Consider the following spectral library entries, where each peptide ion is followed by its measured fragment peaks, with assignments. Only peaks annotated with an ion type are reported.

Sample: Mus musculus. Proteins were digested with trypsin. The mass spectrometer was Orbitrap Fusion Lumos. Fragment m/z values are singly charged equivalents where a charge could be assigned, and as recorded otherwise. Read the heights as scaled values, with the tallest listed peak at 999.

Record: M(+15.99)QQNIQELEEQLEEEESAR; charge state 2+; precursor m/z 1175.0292
175.119,73 y1;276.101,241 b2;333.188,98 y3;404.160,237 b3;518.204,243 b4
591.273,65 y5;603.289,80 a5;631.284,529 b5;720.312,155 y6;742.313,47 b6-NH3
759.344,83 b6;849.359,379 y7;962.443,268 y8;1028.976,54 y17-NH3++;1090.501,307 y9
1166.523,82 prec-NH3++;1219.535,491 y10;1348.585,999 y11;1461.674,770 y12;1590.704,699 y13
1701.739,148 y14-NH3;1718.771,908 y14;1831.852,51 y15;1945.903,246 y16
P(correct): 0.99